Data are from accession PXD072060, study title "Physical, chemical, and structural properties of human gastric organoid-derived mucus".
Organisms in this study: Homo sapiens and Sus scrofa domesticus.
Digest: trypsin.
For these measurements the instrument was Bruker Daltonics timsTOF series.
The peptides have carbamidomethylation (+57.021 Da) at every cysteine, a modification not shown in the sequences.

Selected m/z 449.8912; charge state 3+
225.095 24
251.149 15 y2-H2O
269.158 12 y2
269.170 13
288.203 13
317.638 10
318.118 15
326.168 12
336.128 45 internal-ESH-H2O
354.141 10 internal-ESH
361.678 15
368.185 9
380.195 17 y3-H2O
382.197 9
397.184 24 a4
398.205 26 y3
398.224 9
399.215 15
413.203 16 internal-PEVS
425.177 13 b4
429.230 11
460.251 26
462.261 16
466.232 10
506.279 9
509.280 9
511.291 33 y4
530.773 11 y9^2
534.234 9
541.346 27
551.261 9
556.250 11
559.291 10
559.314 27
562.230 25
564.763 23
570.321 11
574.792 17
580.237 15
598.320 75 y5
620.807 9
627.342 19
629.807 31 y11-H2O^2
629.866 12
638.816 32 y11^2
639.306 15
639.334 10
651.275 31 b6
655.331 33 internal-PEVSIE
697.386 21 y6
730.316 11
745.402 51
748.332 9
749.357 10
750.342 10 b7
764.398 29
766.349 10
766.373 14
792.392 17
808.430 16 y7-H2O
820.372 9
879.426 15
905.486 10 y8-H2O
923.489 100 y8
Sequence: AESHPEVSIEHL (prob. 0.99)
Formula: C58H90N16O21
Calculated monoisotopic mass: 1346.6466 Da
Matched intensity: 47%
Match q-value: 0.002
Order not fixed by the main ion series: E2-S3, P5-E6, H11-L12